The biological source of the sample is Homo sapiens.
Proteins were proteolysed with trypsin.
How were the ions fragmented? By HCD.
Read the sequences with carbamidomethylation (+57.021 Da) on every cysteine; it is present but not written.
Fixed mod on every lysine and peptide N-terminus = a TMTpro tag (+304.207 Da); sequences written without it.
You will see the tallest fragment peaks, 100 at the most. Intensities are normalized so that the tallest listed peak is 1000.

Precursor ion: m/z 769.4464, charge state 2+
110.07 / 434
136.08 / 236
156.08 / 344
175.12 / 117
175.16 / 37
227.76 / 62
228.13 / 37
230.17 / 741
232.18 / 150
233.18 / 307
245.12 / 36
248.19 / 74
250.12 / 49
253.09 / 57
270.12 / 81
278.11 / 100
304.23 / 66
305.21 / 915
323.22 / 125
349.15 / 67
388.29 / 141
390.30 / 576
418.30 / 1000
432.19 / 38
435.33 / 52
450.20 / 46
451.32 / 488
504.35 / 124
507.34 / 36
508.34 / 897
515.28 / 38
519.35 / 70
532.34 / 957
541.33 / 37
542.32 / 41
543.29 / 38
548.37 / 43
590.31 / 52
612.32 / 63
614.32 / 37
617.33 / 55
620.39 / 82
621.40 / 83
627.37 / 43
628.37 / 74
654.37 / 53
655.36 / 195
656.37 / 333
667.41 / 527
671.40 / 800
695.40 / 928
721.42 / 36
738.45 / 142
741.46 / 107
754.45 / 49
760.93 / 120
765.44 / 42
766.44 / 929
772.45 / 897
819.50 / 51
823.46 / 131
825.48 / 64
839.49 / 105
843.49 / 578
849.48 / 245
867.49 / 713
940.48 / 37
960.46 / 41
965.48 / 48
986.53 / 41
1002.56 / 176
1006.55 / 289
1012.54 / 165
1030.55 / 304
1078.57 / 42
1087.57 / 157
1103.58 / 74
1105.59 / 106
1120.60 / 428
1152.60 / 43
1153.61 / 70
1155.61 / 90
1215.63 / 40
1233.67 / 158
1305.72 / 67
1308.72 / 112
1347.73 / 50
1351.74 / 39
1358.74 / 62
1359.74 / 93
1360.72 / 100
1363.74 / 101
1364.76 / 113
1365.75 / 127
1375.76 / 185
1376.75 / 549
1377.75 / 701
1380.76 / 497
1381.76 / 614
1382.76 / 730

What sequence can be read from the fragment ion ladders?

Precursor record: m/z 769.4464 | charge 2+ | neutral mass 1536.878 Da.

y ions: C-terminus first, starting mass water plus a proton (19.018):
y1 451.32: +432.30 = K(+304.21)
y2 508.34: +57.02 = G
y3 671.40: +163.06 = Y
y4 772.45: +101.05 = T
y5 843.49: +71.04 = A
y6 1006.55: +163.06 = Y
y7 1120.60: +114.05 = N
Between the last y ion and the whole peptide (MH+): 417.29 = L/I with the terminal +304.21

b series, N-terminal end first, starting from the mass of a proton (1.007):
b1 418.30: +417.29 = L/I with the terminal +304.21
b2 532.34: +114.04 = N
b3 695.40: +163.06 = Y
b4 766.44: +71.04 = A
b5 867.49: +101.05 = T
b6 1030.55: +163.06 = Y
b7 1087.57: +57.02 = G
From the end of the b ladder to the whole peptide (MH+, less water): 432.30 = K(+304.21)

Spectrum assigned to LNYATYGK (calc. 1536.880 Da). Telling L from I takes more than these masses.

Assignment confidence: 0.99
Fragment ions:
  418.30 b1
  532.34 b2
  766.44 b4
  695.40 b3
  305.21 whole tag
  508.34 y2
  772.45 y4
  671.40 y3
  867.49 b5
  843.49 y5
  390.30 a1
  667.41 a3
  451.32 y1
  1120.60 y7
  1030.55 b6
  1006.55 y6
  849.48 b5-H2O
  136.08 imm. Y
  1002.56 a6
  1012.54 b6-H2O
  1087.57 b7
  738.45 a4
  504.35 a2
  760.93 p-NH3++
  839.49 a5
  278.11 NY internal
  349.15 NYA internal
  825.48 y5-H2O
  250.12 NY-CO internal
  754.45 y4-H2O
  450.20 NYAT internal